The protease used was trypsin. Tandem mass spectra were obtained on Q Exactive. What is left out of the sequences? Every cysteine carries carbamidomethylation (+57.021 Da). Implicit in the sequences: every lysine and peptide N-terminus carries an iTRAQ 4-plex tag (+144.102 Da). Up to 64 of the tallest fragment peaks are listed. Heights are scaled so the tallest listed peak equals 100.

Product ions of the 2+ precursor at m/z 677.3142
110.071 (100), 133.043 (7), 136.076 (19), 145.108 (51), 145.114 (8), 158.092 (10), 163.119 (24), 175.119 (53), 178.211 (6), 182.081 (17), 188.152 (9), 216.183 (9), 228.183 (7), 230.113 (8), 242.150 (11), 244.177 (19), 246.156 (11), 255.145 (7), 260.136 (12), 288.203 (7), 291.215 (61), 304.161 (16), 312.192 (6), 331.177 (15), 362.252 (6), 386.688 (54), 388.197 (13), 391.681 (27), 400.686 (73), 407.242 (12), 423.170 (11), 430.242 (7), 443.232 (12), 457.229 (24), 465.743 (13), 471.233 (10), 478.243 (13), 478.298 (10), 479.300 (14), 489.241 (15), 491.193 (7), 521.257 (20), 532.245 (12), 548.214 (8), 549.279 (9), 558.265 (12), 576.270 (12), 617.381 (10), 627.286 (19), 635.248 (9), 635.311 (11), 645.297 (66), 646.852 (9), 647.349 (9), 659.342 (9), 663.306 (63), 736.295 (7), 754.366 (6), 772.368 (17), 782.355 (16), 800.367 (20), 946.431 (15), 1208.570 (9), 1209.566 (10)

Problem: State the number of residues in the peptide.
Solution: 11 amino acid residues.

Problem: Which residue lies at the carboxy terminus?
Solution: Tyrosine (Y).

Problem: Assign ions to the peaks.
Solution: 182.081 is y1 +Y, 260.136 is b1 +D, 388.197 is b3 +GA, 489.241 is b4 +T, 576.270 is b5 +S, 663.306 is b6 +S, 800.367 is b7 +H, 400.686 is b7²⁺, 457.229 is b8²⁺ +L, 521.257 is b9²⁺ +Q, 423.170 is y3-H2O, 471.233 is b4-H2O, 558.265 is b5-H2O, 645.297 is b6-H2O, 782.355 is b7-H2O, 391.681 is b7-H2O²⁺, 635.311 is a6, 772.368 is a7, 230.113 is internal-GAT, 242.150 is internal-LQ, 110.071 is imm. H, 136.076 is imm. Y, 145.108 is cleaved tag

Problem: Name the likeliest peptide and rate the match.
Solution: DGATSSHLQMY, probability 0.99

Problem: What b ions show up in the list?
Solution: b1, b3, b4, b5, b6, b7, b8 and b9.

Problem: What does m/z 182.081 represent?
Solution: Identity of m/z 182.081: y1 - the last residue (Y), charge 1+.

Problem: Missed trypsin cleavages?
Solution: Zero.

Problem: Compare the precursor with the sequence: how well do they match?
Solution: Using the theoretical m/z of 677.3149, one obtains an error of -1.0 ppm.